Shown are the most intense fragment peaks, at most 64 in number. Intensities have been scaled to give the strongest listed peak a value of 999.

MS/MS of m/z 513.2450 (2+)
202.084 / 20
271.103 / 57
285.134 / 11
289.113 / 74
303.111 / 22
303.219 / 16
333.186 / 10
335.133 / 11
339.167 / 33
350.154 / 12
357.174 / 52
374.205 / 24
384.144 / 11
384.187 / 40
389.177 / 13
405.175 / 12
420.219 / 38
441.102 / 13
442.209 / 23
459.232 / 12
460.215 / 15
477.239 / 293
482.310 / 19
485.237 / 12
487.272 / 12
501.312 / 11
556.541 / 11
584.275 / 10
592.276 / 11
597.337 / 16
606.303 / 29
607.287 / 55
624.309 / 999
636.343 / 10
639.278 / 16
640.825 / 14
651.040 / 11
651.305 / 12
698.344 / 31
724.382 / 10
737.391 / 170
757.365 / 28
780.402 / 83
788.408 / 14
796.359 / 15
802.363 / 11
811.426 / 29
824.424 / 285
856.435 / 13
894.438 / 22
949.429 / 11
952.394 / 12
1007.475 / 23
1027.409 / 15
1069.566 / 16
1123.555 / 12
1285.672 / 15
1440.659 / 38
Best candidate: no reliable match
Neutral mass: 1024.475 Da

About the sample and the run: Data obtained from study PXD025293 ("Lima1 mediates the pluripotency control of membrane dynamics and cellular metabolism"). In terms of species, the sample is from Mus musculus. The sample: treatment: proximity-dependent biotinylation of Lima1 interactors; extract: anti-biotin antibody enrichment of biotinylated peptides. Peptides were generated by digestion with trypsin. Spectra from timsTOF Pro. Note that fragments of known charge are reported as if singly charged.